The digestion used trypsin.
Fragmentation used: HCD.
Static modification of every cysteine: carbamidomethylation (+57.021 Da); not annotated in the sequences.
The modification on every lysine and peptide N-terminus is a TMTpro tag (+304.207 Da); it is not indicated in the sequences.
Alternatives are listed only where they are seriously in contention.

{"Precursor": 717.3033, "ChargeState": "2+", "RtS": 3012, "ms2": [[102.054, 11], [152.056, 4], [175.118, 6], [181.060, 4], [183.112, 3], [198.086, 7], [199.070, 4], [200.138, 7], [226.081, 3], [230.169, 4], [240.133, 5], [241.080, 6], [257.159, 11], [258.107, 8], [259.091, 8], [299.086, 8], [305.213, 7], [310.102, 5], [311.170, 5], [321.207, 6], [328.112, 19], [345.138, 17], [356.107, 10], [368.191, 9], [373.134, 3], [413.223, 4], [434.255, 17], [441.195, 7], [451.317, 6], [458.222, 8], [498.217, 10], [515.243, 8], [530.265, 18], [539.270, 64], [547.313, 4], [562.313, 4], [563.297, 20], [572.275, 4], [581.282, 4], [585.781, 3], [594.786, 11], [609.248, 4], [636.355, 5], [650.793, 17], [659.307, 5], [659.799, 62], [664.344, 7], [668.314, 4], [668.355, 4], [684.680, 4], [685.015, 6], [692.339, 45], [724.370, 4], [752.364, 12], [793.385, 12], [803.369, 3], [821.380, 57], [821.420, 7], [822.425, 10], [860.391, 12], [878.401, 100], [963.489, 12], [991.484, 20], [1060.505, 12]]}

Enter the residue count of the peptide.
Number of residues: 9.

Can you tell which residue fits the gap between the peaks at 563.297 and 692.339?
Peak-to-peak difference 129.042; matches glutamate (E), residue mass 129.043.

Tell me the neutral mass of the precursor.
It comes to 1432.592 Da, via (m/z − 1.00728) × 2.

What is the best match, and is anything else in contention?
1) EEEEGIS[Phospho]QE [firm, 99%]

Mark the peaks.
m/z 434.255: b1
m/z 563.297: b2
m/z 692.339: b3
m/z 821.380: b4
m/z 878.401: b5
m/z 991.484: b6
m/z 258.107: y2-18
m/z 259.091: y2-17
m/z 345.138: y3-98
m/z 458.222: y4-98
m/z 515.243: y5-98
m/z 803.369: b4-18
m/z 860.391: b5-18
m/z 1060.505: b7-98
m/z 664.344: a3
m/z 793.385: a4
m/z 963.489: a6
m/z 668.314: prec-98^2+
m/z 102.054: immonium E
m/z 305.213: cleaved tag

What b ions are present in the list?
b1, b2, b3, b4, b5 and b6.

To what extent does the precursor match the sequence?
A theoretical m/z of 717.3038 puts the error at -0.8 ppm.

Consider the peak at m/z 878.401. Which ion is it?
m/z 878.401 is due to b5, that is, the first 5 residues (EEEEG), charge 1+.

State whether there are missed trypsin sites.
Zero.